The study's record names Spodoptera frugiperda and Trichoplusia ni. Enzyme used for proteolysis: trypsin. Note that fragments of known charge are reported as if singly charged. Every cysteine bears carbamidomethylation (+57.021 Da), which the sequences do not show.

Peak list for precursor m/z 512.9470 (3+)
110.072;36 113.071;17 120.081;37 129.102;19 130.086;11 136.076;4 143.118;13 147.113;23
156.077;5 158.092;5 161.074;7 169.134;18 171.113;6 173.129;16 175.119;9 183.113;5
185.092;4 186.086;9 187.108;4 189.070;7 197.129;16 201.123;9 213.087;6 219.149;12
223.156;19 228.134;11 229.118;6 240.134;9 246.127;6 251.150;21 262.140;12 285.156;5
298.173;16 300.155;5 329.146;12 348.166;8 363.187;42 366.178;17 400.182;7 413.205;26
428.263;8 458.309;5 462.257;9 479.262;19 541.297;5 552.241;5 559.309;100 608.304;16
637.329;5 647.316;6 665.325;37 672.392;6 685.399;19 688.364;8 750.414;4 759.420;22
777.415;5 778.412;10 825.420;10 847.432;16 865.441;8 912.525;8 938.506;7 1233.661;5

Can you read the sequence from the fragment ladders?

The precursor ion (m/z 512.9470, charge 3+) has a neutral mass of 1535.819 Da.

y series read C-terminus first; origin at water plus a proton (19.018):
y1 147.113: +128.095 = K
y2 262.140: +115.027 = D
y3 363.187: +101.047 = T
y4 462.257: +99.070 = V
y5 559.309: +97.052 = P
y6 672.392: +113.083 = L/I
y7 759.420: +87.028 = S
Subtracting the last y ion from MH+: 777.41 = an unread stretch

Beginning at a proton (1.007), read the b ions from the N-terminus:
b2 251.150: +250.143 = a gap consistent with H + L/I
b3 366.178: +115.028 = D
b4 479.262: +113.084 = L/I
b5 608.304: +129.042 = E
b6 665.325: +57.021 = G
b7 778.412: +113.087 = L/I
b8 865.441: +87.029 = S

Putting the steps together: (250.143 Da)DLEGLSLPVTDK. This is not a full sequence. Leu and Ile weigh the same, so both are written L.

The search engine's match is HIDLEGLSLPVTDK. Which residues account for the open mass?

Gap 250.143 -> HI (250.143)
Peptide mass: 1535.820 Da (calculated).

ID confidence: near certain, 99%
Fragment assignments: 110.07: Imm-H | 129.10: y1-H2O | 130.09: y1-NH3 | 143.12: internal GL-CO | 147.11: y1 | 169.13: internal PV-CO | 171.11: internal GL | 173.13: internal LS-CO | 183.11: internal LS-H2O | 197.13: internal PV | 201.12: internal LS | 223.16: a2 | 229.12: internal ID | 240.13: b4++ | 251.15: b2 | 262.14: y2 | 300.16: internal LEG | 348.17: b3-H2O | 363.19: y3 | 366.18: b3 | 413.21: internal PVTD | 462.26: y4 | 479.26: b4 | 541.30: y5-H2O | 559.31: y5 | 608.30: b5 | 637.33: a6 | 647.32: b6-H2O | 665.33: b6 | 672.39: y6 | 750.41: a7 | 759.42: y7 | 778.41: b7 | 847.43: b8-H2O | 865.44: b8